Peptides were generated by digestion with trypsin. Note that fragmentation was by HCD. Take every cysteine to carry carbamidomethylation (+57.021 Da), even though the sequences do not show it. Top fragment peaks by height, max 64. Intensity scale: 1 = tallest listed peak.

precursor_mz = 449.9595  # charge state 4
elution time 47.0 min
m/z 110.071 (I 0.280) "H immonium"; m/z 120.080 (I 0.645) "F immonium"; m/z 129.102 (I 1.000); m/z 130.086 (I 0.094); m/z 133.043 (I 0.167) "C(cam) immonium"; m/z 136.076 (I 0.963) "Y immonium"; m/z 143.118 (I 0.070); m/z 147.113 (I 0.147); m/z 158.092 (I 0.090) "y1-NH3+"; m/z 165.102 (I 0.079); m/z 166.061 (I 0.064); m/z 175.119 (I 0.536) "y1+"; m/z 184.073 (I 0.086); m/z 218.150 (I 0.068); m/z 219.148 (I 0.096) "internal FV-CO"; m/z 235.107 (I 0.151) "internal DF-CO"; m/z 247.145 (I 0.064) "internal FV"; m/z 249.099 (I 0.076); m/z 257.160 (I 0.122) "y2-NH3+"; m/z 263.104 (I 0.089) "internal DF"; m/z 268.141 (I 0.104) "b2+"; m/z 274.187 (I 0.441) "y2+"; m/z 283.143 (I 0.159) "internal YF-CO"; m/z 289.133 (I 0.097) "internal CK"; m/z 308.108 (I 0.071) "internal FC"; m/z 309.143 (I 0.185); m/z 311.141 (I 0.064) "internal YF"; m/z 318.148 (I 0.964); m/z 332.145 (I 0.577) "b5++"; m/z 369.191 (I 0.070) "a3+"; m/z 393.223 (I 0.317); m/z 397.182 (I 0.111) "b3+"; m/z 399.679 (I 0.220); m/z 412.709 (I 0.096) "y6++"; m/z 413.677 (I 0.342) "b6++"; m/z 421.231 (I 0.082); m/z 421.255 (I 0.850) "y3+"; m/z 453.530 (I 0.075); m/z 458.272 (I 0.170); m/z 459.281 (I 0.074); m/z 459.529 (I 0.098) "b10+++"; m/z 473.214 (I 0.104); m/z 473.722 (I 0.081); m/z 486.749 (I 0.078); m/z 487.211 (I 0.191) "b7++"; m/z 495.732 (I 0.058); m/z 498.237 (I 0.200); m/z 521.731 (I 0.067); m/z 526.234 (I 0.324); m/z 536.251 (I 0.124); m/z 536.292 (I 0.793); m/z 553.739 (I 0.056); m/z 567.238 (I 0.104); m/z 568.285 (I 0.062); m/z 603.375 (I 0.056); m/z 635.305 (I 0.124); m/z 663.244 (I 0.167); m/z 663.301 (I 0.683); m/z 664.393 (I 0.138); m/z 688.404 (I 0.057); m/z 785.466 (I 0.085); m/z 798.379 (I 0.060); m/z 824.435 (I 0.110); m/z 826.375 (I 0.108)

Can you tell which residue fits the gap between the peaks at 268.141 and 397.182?
The gap is 129.041, which matches glutamate (E), residue mass 129.043.

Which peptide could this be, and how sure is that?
{"(pyro)-QREEHYFCKDFVR": "secure, 99%"}

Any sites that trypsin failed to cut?
The number of missed sites is 2: after R2 and K9.